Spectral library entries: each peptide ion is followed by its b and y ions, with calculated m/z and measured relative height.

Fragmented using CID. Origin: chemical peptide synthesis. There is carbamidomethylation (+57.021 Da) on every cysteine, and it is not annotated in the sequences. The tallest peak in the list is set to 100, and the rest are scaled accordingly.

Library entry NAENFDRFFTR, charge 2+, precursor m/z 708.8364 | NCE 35
[
mass: 276.167, int: 3, assignment: y2
mass: 315.130, int: 6, assignment: b3
mass: 363.706, int: 44, assignment: y5(2+)
mass: 421.219, int: 2, assignment: y6(2+)
mass: 423.235, int: 7, assignment: y3
mass: 424.188, int: 1, assignment: b7(2+)
mass: 429.173, int: 3, assignment: b4
mass: 494.754, int: 5, assignment: y7(2+)
mass: 551.775, int: 100, assignment: y8(2+)
mass: 570.303, int: 32, assignment: y4
mass: 571.257, int: 7, assignment: b9(2+)
mass: 576.241, int: 6, assignment: b5
mass: 616.296, int: 9, assignment: y9(2+)
mass: 651.815, int: 8, assignment: y10(2+)
mass: 691.268, int: 62, assignment: b6
mass: 726.405, int: 46, assignment: y5
mass: 841.432, int: 1, assignment: y6
mass: 847.369, int: 8, assignment: b7
mass: 988.500, int: 1, assignment: y7
mass: 994.438, int: 6, assignment: b8
mass: 1102.543, int: 1, assignment: y8
mass: 1141.506, int: 8, assignment: b9
mass: 1231.585, int: 1, assignment: y9
mass: 1242.554, int: 18, assignment: b10
]

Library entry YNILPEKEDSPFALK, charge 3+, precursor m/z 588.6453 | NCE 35
[
mass: 260.197, int: 1, assignment: y2
mass: 278.114, int: 27, assignment: b2
mass: 288.181, int: 2, assignment: y5(2+)
mass: 331.234, int: 1, assignment: y3
mass: 331.697, int: 1, assignment: y6(2+)
mass: 389.211, int: 1, assignment: y7(2+)
mass: 391.198, int: 20, assignment: b3
mass: 478.302, int: 1, assignment: y4
mass: 494.261, int: 1, assignment: b8(2+)
mass: 504.282, int: 12, assignment: b4
mass: 517.779, int: 2, assignment: y9(2+)
mass: 551.774, int: 4, assignment: b9(2+)
mass: 575.355, int: 5, assignment: y5
mass: 582.301, int: 1, assignment: y10(2+)
mass: 595.290, int: 1, assignment: b10(2+)
mass: 601.334, int: 1, assignment: b5
mass: 630.827, int: 72, assignment: y11(2+)
mass: 643.817, int: 1, assignment: b11(2+)
mass: 662.387, int: 6, assignment: y6
mass: 687.369, int: 46, assignment: y12(2+)
mass: 717.351, int: 1, assignment: b12(2+)
mass: 730.377, int: 1, assignment: b6
mass: 743.911, int: 100, assignment: y13(2+)
mass: 752.870, int: 1, assignment: b13(2+)
mass: 777.414, int: 3, assignment: y7
mass: 800.933, int: 15, assignment: y14(2+)
mass: 809.412, int: 1, assignment: b14(2+)
mass: 858.472, int: 1, assignment: b7
mass: 906.457, int: 2, assignment: y8
mass: 987.515, int: 1, assignment: b8
mass: 1034.552, int: 1, assignment: y9
mass: 1102.542, int: 1, assignment: b9
mass: 1163.594, int: 1, assignment: y10
mass: 1189.573, int: 1, assignment: b10
mass: 1260.647, int: 1, assignment: y11
mass: 1504.732, int: 1, assignment: b13
]

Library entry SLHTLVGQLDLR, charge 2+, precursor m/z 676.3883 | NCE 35
[
mass: 201.123, int: 1, assignment: b2
mass: 288.203, int: 48, assignment: y2
mass: 326.195, int: 1, assignment: b6(2+)
mass: 338.182, int: 13, assignment: b3
mass: 351.201, int: 4, assignment: y6(2+)
mass: 400.735, int: 1, assignment: y7(2+)
mass: 403.230, int: 7, assignment: y3
mass: 418.735, int: 1, assignment: b8(2+)
mass: 439.230, int: 13, assignment: b4
mass: 457.277, int: 1, assignment: y8(2+)
mass: 475.277, int: 1, assignment: b9(2+)
mass: 507.801, int: 1, assignment: y9(2+)
mass: 516.314, int: 10, assignment: y4
mass: 532.790, int: 1, assignment: b10(2+)
mass: 552.314, int: 27, assignment: b5
mass: 576.330, int: 92, assignment: y10(2+)
mass: 589.332, int: 1, assignment: b11(2+)
mass: 632.872, int: 2, assignment: y11(2+)
mass: 644.373, int: 14, assignment: y5
mass: 651.382, int: 46, assignment: b6
mass: 701.394, int: 100, assignment: y6
mass: 708.404, int: 7, assignment: b7
mass: 800.462, int: 88, assignment: y7
mass: 836.462, int: 8, assignment: b8
mass: 913.547, int: 39, assignment: y8
mass: 949.547, int: 9, assignment: b9
mass: 1014.594, int: 50, assignment: y9
mass: 1064.573, int: 38, assignment: b10
mass: 1151.653, int: 2, assignment: y10
mass: 1177.658, int: 4, assignment: b11
]

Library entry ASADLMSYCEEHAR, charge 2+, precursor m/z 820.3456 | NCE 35
[
mass: 230.114, int: 1, assignment: b3
mass: 246.156, int: 2, assignment: y2
mass: 345.140, int: 4, assignment: b4
mass: 383.215, int: 12, assignment: y3
mass: 458.225, int: 8, assignment: b5
mass: 482.701, int: 2, assignment: y7(2+)
mass: 512.258, int: 9, assignment: y4
mass: 526.217, int: 4, assignment: y8(2+)
mass: 589.265, int: 6, assignment: b6
mass: 591.737, int: 5, assignment: y9(2+)
mass: 641.300, int: 12, assignment: y5
mass: 648.279, int: 21, assignment: y10(2+)
mass: 676.297, int: 3, assignment: b7
mass: 705.792, int: 11, assignment: y11(2+)
mass: 733.290, int: 1, assignment: b13(2+)
mass: 741.311, int: 17, assignment: y12(2+)
mass: 784.827, int: 12, assignment: y13(2+)
mass: 801.331, int: 36, assignment: y6
mass: 839.360, int: 2, assignment: b8
mass: 964.394, int: 40, assignment: y7
mass: 999.391, int: 2, assignment: b9
mass: 1051.426, int: 100, assignment: y8
mass: 1128.434, int: 2, assignment: b10
mass: 1182.467, int: 53, assignment: y9
mass: 1257.476, int: 3, assignment: b11
mass: 1295.551, int: 7, assignment: y10
mass: 1394.535, int: 8, assignment: b12
mass: 1410.578, int: 2, assignment: y11
mass: 1465.572, int: 6, assignment: b13
mass: 1481.615, int: 1, assignment: y12
mass: 1568.647, int: 1, assignment: y13
]

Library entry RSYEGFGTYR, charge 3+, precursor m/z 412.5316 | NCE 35
[
mass: 175.119, int: 4, assignment: y1
mass: 204.106, int: 1, assignment: b3(2+)
mass: 220.119, int: 2, assignment: y3(2+)
mass: 244.140, int: 5, assignment: b2
mass: 248.629, int: 31, assignment: y4(2+)
mass: 268.627, int: 19, assignment: b4(2+)
mass: 297.138, int: 21, assignment: b5(2+)
mass: 322.164, int: 25, assignment: y5(2+)
mass: 338.182, int: 16, assignment: y2
mass: 350.674, int: 18, assignment: y6(2+)
mass: 370.672, int: 89, assignment: b6(2+)
mass: 399.182, int: 23, assignment: b7(2+)
mass: 415.196, int: 1, assignment: y7(2+)
mass: 439.230, int: 16, assignment: y3
mass: 449.706, int: 15, assignment: b8(2+)
mass: 496.251, int: 96, assignment: y4
mass: 531.238, int: 8, assignment: b9(2+)
mass: 536.246, int: 32, assignment: b4
mass: 540.243, int: 3, assignment: y9(2+)
mass: 593.268, int: 100, assignment: b5
mass: 643.320, int: 5, assignment: y5
mass: 700.341, int: 3, assignment: y6
mass: 740.336, int: 18, assignment: b6
mass: 797.358, int: 1, assignment: b7
mass: 829.384, int: 1, assignment: y7
]

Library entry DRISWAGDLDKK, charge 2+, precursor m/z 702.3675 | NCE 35
[
mass: 272.135, int: 3, assignment: b2
mass: 275.208, int: 20, assignment: y2
mass: 338.187, int: 3, assignment: y6(2+)
mass: 365.188, int: 2, assignment: b6(2+)
mass: 385.219, int: 6, assignment: b3
mass: 390.235, int: 3, assignment: y3
mass: 451.212, int: 5, assignment: b8(2+)
mass: 472.251, int: 6, assignment: b4
mass: 503.319, int: 25, assignment: y4
mass: 510.261, int: 8, assignment: y9(2+)
mass: 565.267, int: 7, assignment: b10(2+)
mass: 618.346, int: 9, assignment: y5
mass: 629.315, int: 22, assignment: b11(2+)
mass: 644.854, int: 100, assignment: y11(2+)
mass: 658.331, int: 84, assignment: b5
mass: 675.367, int: 44, assignment: y6
mass: 729.368, int: 10, assignment: b6
mass: 746.404, int: 6, assignment: y7
mass: 786.389, int: 14, assignment: b7
mass: 901.416, int: 58, assignment: b8
mass: 932.484, int: 5, assignment: y8
mass: 1014.500, int: 25, assignment: b9
mass: 1019.516, int: 3, assignment: y9
mass: 1129.527, int: 84, assignment: b10
mass: 1132.600, int: 4, assignment: y10
mass: 1257.622, int: 27, assignment: b11
mass: 1288.701, int: 1, assignment: y11
]

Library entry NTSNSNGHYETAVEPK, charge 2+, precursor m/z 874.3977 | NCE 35
[
mass: 244.166, int: 2, assignment: y2
mass: 373.208, int: 6, assignment: y3
mass: 417.173, int: 1, assignment: b4
mass: 472.277, int: 6, assignment: y4
mass: 504.205, int: 1, assignment: b5
mass: 537.267, int: 1, assignment: y9(2+)
mass: 543.314, int: 8, assignment: y5
mass: 552.721, int: 1, assignment: b10(2+)
mass: 603.245, int: 1, assignment: b11(2+)
mass: 622.799, int: 3, assignment: y11(2+)
mass: 644.361, int: 18, assignment: y6
mass: 666.315, int: 6, assignment: y12(2+)
mass: 675.269, int: 3, assignment: b7
mass: 688.297, int: 1, assignment: b13(2+)
mass: 723.336, int: 17, assignment: y13(2+)
mass: 752.819, int: 2, assignment: b14(2+)
mass: 766.852, int: 43, assignment: y14(2+)
mass: 773.404, int: 20, assignment: y7
mass: 801.345, int: 2, assignment: b15(2+)
mass: 812.328, int: 14, assignment: b8
mass: 817.376, int: 16, assignment: y15(2+)
mass: 936.467, int: 33, assignment: y8
mass: 975.391, int: 11, assignment: b9
mass: 1073.526, int: 16, assignment: y9
mass: 1104.434, int: 18, assignment: b10
mass: 1130.548, int: 26, assignment: y10
mass: 1244.591, int: 15, assignment: y11
mass: 1276.519, int: 10, assignment: b12
mass: 1331.623, int: 18, assignment: y12
mass: 1375.587, int: 41, assignment: b13
mass: 1445.666, int: 11, assignment: y13
mass: 1504.630, int: 100, assignment: b14
mass: 1532.698, int: 8, assignment: y14
mass: 1601.683, int: 1, assignment: b15
]

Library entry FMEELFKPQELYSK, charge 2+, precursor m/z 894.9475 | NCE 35
[
mass: 279.116, int: 3, assignment: b2
mass: 397.208, int: 8, assignment: y3
mass: 408.159, int: 5, assignment: b3
mass: 432.727, int: 1, assignment: y7(2+)
mass: 463.228, int: 1, assignment: b7(2+)
mass: 496.774, int: 1, assignment: y8(2+)
mass: 510.292, int: 10, assignment: y4
mass: 537.201, int: 10, assignment: b4
mass: 570.308, int: 1, assignment: y9(2+)
mass: 626.850, int: 5, assignment: y10(2+)
mass: 639.335, int: 7, assignment: y5
mass: 640.305, int: 4, assignment: b10(2+)
mass: 650.285, int: 13, assignment: b5
mass: 691.372, int: 15, assignment: y11(2+)
mass: 696.847, int: 1, assignment: b11(2+)
mass: 755.893, int: 20, assignment: y12(2+)
mass: 767.393, int: 2, assignment: y6
mass: 778.379, int: 2, assignment: b12(2+)
mass: 797.354, int: 13, assignment: b6
mass: 821.413, int: 7, assignment: y13(2+)
mass: 821.895, int: 7, assignment: b13(2+)
mass: 864.446, int: 100, assignment: y7
mass: 925.449, int: 3, assignment: b7
mass: 992.541, int: 45, assignment: y8
mass: 1022.502, int: 1, assignment: b8
mass: 1139.609, int: 47, assignment: y9
mass: 1150.560, int: 3, assignment: b9
mass: 1252.694, int: 17, assignment: y10
mass: 1279.603, int: 9, assignment: b10
mass: 1381.736, int: 5, assignment: y11
mass: 1392.687, int: 11, assignment: b11
mass: 1510.779, int: 4, assignment: y12
mass: 1555.750, int: 12, assignment: b12
mass: 1641.819, int: 1, assignment: y13
mass: 1642.782, int: 4, assignment: b13
]

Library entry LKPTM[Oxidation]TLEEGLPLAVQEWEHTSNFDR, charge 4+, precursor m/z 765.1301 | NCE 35
[
mass: 219.111, int: 1, assignment: y3(2+)
mass: 242.186, int: 8, assignment: b2
mass: 276.132, int: 1, assignment: y4(2+)
mass: 290.146, int: 1, assignment: y2
mass: 294.165, int: 1, assignment: b5(2+)
mass: 319.648, int: 1, assignment: y5(2+)
mass: 335.818, int: 2, assignment: y8(3+)
mass: 339.239, int: 2, assignment: b3
mass: 370.172, int: 2, assignment: y6(2+)
mass: 397.844, int: 1, assignment: y9(3+)
mass: 401.231, int: 5, assignment: b7(2+)
mass: 437.214, int: 1, assignment: y3
mass: 438.702, int: 4, assignment: y7(2+)
mass: 440.287, int: 2, assignment: b4
mass: 465.752, int: 4, assignment: b8(2+)
mass: 483.544, int: 4, assignment: y11(3+)
mass: 516.567, int: 4, assignment: y12(3+)
mass: 530.273, int: 5, assignment: b9(2+)
mass: 540.246, int: 5, assignment: y13(3+)
mass: 551.257, int: 16, assignment: y4
mass: 558.784, int: 33, assignment: b10(2+)
mass: 587.322, int: 7, assignment: b5
mass: 596.263, int: 12, assignment: y9(2+)
mass: 615.326, int: 74, assignment: b11(2+)
mass: 638.289, int: 7, assignment: y5
mass: 647.987, int: 19, assignment: y16(3+)
mass: 660.784, int: 12, assignment: y10(2+)
mass: 663.852, int: 9, assignment: b12(2+)
mass: 666.994, int: 6, assignment: y17(3+)
mass: 688.370, int: 6, assignment: b6
mass: 724.813, int: 24, assignment: y11(2+)
mass: 739.337, int: 11, assignment: y6
mass: 753.022, int: 26, assignment: y19(3+)
mass: 773.728, int: 2, assignment: b20(3+)
mass: 790.717, int: 1, assignment: y20(3+)
mass: 801.454, int: 10, assignment: b7
mass: 805.447, int: 5, assignment: b15(2+)
mass: 807.410, int: 3, assignment: b21(3+)
mass: 809.866, int: 64, assignment: y13(2+)
mass: 836.421, int: 2, assignment: b22(3+)
mass: 869.476, int: 8, assignment: b16(2+)
mass: 874.435, int: 4, assignment: b23(3+)
mass: 876.396, int: 7, assignment: y7
mass: 923.458, int: 4, assignment: b24(3+)
mass: 930.496, int: 8, assignment: b8
mass: 933.998, int: 7, assignment: b17(2+)
mass: 961.800, int: 8, assignment: b25(3+)
mass: 971.476, int: 21, assignment: y16(2+)
mass: 982.143, int: 4, assignment: y25(3+)
mass: 999.987, int: 45, assignment: y17(2+)
mass: 1005.438, int: 6, assignment: y8
mass: 1027.037, int: 6, assignment: b18(2+)
mass: 1059.539, int: 5, assignment: b9
mass: 1091.559, int: 5, assignment: b19(2+)
mass: 1116.561, int: 22, assignment: b10
mass: 1129.030, int: 22, assignment: y19(2+)
mass: 1185.572, int: 2, assignment: y20(2+)
mass: 1191.518, int: 3, assignment: y9
mass: 1210.612, int: 2, assignment: b21(2+)
mass: 1229.645, int: 100, assignment: b11
mass: 1236.095, int: 1, assignment: y21(2+)
mass: 1254.128, int: 1, assignment: b22(2+)
mass: 1320.560, int: 3, assignment: y10
mass: 1326.697, int: 2, assignment: b12
mass: 1384.684, int: 1, assignment: b24(2+)
mass: 1408.663, int: 1, assignment: y24(2+)
mass: 1442.197, int: 1, assignment: b25(2+)
]

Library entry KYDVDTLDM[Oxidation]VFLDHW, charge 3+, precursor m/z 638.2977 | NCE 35
[
mass: 204.100, int: 1, assignment: b3(2+)
mass: 205.097, int: 4, assignment: y1
mass: 229.095, int: 1, assignment: y3(2+)
mass: 285.637, int: 1, assignment: y4(2+)
mass: 292.166, int: 2, assignment: b2
mass: 311.148, int: 1, assignment: b5(2+)
mass: 342.156, int: 6, assignment: y2
mass: 359.171, int: 13, assignment: y5(2+)
mass: 361.671, int: 1, assignment: b6(2+)
mass: 407.193, int: 1, assignment: b3
mass: 408.706, int: 6, assignment: y6(2+)
mass: 418.213, int: 1, assignment: b7(2+)
mass: 457.183, int: 27, assignment: y3
mass: 475.727, int: 3, assignment: b8(2+)
mass: 482.223, int: 11, assignment: y7(2+)
mass: 506.261, int: 9, assignment: b4
mass: 539.737, int: 24, assignment: y8(2+)
mass: 549.245, int: 37, assignment: b9(2+)
mass: 570.267, int: 51, assignment: y4
mass: 596.279, int: 3, assignment: y9(2+)
mass: 598.779, int: 40, assignment: b10(2+)
mass: 621.288, int: 6, assignment: b5
mass: 672.313, int: 29, assignment: b11(2+)
mass: 704.316, int: 7, assignment: y11(2+)
mass: 717.336, int: 100, assignment: y5
mass: 722.336, int: 8, assignment: b6
mass: 728.855, int: 26, assignment: b12(2+)
mass: 753.850, int: 1, assignment: y12(2+)
mass: 786.369, int: 13, assignment: b13(2+)
mass: 811.364, int: 1, assignment: y13(2+)
mass: 816.404, int: 22, assignment: y6
mass: 835.420, int: 13, assignment: b7
mass: 854.898, int: 78, assignment: b14(2+)
mass: 892.895, int: 4, assignment: y14(2+)
mass: 950.447, int: 9, assignment: b8
mass: 963.439, int: 4, assignment: y7
mass: 1078.466, int: 5, assignment: y8
mass: 1097.482, int: 15, assignment: b9
mass: 1191.550, int: 1, assignment: y9
mass: 1196.550, int: 7, assignment: b10
mass: 1292.598, int: 1, assignment: y10
mass: 1343.619, int: 1, assignment: b11
mass: 1456.703, int: 1, assignment: b12
mass: 1571.730, int: 1, assignment: b13
]

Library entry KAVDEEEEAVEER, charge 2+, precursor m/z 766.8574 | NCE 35
[
mass: 299.208, int: 11, assignment: b3
mass: 304.162, int: 19, assignment: y2
mass: 401.185, int: 1, assignment: b7(2+)
mass: 414.235, int: 44, assignment: b4
mass: 431.201, int: 1, assignment: y7(2+)
mass: 433.204, int: 40, assignment: y3
mass: 501.225, int: 1, assignment: b9(2+)
mass: 532.273, int: 24, assignment: y4
mass: 543.277, int: 13, assignment: b5
mass: 560.244, int: 1, assignment: y9(2+)
mass: 603.310, int: 56, assignment: y5
mass: 615.280, int: 1, assignment: b11(2+)
mass: 617.757, int: 1, assignment: y10(2+)
mass: 667.291, int: 4, assignment: y11(2+)
mass: 672.320, int: 21, assignment: b6
mass: 732.352, int: 52, assignment: y6
mass: 801.362, int: 17, assignment: b7
mass: 861.395, int: 57, assignment: y7
mass: 930.405, int: 26, assignment: b8
mass: 990.437, int: 68, assignment: y8
mass: 1001.442, int: 20, assignment: b9
mass: 1100.511, int: 32, assignment: b10
mass: 1119.480, int: 100, assignment: y9
mass: 1229.553, int: 18, assignment: b11
mass: 1234.507, int: 67, assignment: y10
mass: 1333.575, int: 53, assignment: y11
mass: 1358.596, int: 15, assignment: b12
mass: 1404.613, int: 54, assignment: y12
]

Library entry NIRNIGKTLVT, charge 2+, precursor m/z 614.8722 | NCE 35
[
mass: 219.134, int: 4, assignment: y2
mass: 228.134, int: 2, assignment: b2
mass: 332.218, int: 1, assignment: y3
mass: 366.237, int: 1, assignment: y7(2+)
mass: 384.235, int: 14, assignment: b3
mass: 398.743, int: 7, assignment: b7(2+)
mass: 423.258, int: 2, assignment: y8(2+)
mass: 433.266, int: 2, assignment: y4
mass: 449.267, int: 16, assignment: b8(2+)
mass: 498.278, int: 27, assignment: b4
mass: 501.309, int: 15, assignment: y9(2+)
mass: 505.809, int: 32, assignment: b9(2+)
mass: 555.343, int: 100, assignment: b10(2+)
mass: 561.361, int: 10, assignment: y5
mass: 668.384, int: 22, assignment: b6
mass: 731.466, int: 1, assignment: y7
mass: 796.479, int: 28, assignment: b7
mass: 845.509, int: 3, assignment: y8
mass: 897.526, int: 4, assignment: b8
mass: 1001.610, int: 2, assignment: y9
mass: 1010.611, int: 5, assignment: b9
mass: 1109.679, int: 4, assignment: b10
]